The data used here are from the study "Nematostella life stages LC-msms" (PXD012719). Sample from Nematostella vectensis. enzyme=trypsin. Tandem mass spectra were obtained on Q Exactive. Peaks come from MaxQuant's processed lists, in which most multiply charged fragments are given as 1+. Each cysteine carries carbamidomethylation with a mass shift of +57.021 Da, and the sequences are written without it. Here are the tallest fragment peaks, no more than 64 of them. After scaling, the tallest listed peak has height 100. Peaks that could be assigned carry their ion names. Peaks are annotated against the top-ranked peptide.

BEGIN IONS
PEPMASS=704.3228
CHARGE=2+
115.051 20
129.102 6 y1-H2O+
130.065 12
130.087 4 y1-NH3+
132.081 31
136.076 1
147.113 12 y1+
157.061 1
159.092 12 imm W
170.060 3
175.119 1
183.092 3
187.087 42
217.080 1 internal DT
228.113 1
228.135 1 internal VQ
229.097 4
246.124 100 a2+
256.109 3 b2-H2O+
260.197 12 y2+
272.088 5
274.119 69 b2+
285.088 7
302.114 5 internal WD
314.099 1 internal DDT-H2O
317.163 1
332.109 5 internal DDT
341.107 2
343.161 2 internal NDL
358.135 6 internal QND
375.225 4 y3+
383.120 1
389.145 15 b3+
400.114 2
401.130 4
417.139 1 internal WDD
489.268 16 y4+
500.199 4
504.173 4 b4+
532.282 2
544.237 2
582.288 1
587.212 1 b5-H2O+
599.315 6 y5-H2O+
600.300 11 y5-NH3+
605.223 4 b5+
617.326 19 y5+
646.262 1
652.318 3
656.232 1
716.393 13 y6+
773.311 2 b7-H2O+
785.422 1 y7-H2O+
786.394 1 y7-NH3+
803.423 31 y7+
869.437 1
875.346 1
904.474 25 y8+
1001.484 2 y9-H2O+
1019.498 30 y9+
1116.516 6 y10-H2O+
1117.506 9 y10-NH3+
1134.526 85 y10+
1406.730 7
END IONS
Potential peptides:
1. SWDDTSVQNDLK (confidence 0.99)
Chemical formula: C59H90N16O24 | Calculated monoisotopic mass: 1406.6314 Da | Precursor mass error: -0.2 ppm | Share of listed intensity explained: 76% | Cleavages seen: 10 of 11 | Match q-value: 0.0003 | Protein: Endoplasmic reticulum chaperone BIP (NEMVEDRAFT_v1g216823, A7SSL5) | Protein positions: 107-118 | Order taken from the database: S1-W2